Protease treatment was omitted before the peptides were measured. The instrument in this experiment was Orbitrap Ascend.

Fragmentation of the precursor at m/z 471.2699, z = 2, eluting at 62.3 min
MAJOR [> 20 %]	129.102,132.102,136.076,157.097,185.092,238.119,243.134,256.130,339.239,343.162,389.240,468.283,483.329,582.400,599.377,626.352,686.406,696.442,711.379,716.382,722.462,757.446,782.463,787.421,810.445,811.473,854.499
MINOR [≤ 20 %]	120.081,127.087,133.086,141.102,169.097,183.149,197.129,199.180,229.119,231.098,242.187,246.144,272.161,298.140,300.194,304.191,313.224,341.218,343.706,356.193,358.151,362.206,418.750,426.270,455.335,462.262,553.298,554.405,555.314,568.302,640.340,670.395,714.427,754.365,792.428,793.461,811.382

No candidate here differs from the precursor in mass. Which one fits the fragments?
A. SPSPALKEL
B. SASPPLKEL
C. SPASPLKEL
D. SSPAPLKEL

Selected: C, SPASPLKEL. How many b and y ions match? 7 for A, 9 for B, 12 for C and 8 for D.

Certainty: secure
Peaks accounted for: 132.10 y1; 141.10 int. PA-CO; 157.10 a2; 169.10 int. PA; 185.09 b2; 238.12 b3-H2O; 242.19 int. LK; 243.13 y2-H2O; 256.13 b3; 300.19 y5 2+; 339.24 int. PLK; 343.16 b4; 343.71 y6 2+; 389.24 y3; 418.75 y8-H2O 2+; 426.27 int. SPLK; 462.26 prec-H2O 2+; 468.28 int. PLKE; 553.30 b6; 599.38 y5; 686.41 y6; 757.45 y7; 792.43 b8-H2O; 854.50 y8